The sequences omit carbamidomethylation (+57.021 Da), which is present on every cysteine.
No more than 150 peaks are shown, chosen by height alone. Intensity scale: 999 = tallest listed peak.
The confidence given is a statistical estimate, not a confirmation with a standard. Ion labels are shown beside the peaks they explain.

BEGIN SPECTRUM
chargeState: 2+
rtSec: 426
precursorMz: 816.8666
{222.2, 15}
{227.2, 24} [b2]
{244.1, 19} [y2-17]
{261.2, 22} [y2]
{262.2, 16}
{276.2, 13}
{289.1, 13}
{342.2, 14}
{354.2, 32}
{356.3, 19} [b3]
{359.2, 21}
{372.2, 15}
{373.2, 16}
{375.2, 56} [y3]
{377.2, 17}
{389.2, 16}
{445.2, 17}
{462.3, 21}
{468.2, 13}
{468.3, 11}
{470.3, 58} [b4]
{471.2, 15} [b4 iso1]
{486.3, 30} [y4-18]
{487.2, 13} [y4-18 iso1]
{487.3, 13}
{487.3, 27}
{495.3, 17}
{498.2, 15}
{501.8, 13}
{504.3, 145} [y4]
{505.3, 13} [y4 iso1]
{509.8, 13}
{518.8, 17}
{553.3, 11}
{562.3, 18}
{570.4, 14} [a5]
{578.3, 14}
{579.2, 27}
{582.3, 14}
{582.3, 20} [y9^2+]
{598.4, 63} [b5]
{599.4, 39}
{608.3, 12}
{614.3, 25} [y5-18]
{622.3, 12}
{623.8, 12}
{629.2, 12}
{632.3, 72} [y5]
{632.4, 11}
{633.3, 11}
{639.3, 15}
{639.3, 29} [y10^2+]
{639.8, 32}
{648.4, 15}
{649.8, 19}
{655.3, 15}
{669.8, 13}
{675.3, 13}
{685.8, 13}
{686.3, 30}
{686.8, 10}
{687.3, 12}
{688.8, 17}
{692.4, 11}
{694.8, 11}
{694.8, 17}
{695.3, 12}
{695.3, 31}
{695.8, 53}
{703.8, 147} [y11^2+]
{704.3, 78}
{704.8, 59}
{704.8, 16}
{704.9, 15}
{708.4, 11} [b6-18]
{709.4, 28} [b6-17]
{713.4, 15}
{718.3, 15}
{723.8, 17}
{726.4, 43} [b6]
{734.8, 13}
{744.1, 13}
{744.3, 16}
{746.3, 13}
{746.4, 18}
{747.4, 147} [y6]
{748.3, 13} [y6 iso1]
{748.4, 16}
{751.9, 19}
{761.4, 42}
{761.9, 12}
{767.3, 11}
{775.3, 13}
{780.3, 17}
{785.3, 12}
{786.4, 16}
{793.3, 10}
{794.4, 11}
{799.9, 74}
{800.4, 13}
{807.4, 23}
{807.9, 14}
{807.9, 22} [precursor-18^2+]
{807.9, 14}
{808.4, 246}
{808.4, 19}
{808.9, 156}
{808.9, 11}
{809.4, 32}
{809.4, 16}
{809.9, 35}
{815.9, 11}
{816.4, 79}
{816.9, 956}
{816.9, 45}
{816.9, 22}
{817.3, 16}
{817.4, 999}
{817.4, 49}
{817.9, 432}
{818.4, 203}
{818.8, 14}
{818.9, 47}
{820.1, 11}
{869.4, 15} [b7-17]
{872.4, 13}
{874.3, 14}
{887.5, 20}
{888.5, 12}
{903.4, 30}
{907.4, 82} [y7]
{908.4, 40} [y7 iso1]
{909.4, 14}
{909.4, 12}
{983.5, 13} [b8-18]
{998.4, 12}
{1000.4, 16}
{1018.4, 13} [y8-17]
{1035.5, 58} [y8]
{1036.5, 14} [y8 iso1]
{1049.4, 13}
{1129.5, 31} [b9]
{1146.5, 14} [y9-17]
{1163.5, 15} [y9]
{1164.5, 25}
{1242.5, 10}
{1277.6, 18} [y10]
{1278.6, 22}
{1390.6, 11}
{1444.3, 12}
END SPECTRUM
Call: LIENQQCDQENNK
Assignment confidence: 0.99
Intensity explained: 21%
Bonds covered: 10 of 12
Precursor neutral mass: 1631.719 Da
Order taken from the database: N12-K13

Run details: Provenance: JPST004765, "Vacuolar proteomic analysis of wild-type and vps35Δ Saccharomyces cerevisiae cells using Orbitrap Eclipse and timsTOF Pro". The sample under study is from Saccharomyces cerevisiae. Vacuoles isolated from stationary-phase yeast cells; label-free LC-MS/MS acquired on Orbitrap Eclipse and timsTOF Pro for cross-validation. Experimental condition: strain: BY4741; material: isolated vacuoles; genotype: vps35 deletion; time: stationary phase. Digestion: trypsin. Low-resolution MS/MS; allow 0.5 m/z on fragment masses.